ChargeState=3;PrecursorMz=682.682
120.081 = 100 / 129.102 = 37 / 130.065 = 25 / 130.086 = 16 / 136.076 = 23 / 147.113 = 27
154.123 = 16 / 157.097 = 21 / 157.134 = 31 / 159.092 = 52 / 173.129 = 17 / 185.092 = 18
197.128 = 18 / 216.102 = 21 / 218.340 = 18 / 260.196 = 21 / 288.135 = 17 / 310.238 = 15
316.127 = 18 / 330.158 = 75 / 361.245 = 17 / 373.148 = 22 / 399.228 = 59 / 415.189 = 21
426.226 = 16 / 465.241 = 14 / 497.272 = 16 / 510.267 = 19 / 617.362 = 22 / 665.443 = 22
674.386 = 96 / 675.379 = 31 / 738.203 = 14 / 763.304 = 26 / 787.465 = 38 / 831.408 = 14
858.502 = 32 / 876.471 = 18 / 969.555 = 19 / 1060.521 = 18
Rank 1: WEGFGADPSLQAIGGAQTIK, 0.99
Calculated monoisotopic mass: 2045.0218 Da | Matched intensity: 53% | Cleavages seen: 10 of 19 | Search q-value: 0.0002 | Observed mass: 2045.024 Da | Peptide ends: one end was not made by the enzyme | Residues the ladder does not order: W1-E2, F4-D7, P8-Q11, G15-Q17
Peak assignments:
ion	m/z
immonium F	120.081
y7	674.386
immonium W	159.092
y8	787.465
y1-H2O	129.102
y9	858.502
y1	147.113
b7	763.304
b3	373.148
y6	617.362
internal-PS-CO	157.097
y2	260.196
internal-PS	185.092
b2	316.127
y3	361.245
a2	288.135
y1-NH3	130.086
internal-PSLQA	497.272

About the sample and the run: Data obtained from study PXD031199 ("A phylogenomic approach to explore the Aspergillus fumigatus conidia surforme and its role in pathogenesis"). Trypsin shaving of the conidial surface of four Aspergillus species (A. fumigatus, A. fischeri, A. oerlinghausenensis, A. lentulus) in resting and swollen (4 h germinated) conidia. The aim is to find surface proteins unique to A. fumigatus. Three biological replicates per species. Sample details: material: conidial surface peptides (trypsin shaving); medium: potato dextrose agar. The digesting enzyme was trypsin. Instrument for these spectra: Q Exactive HF.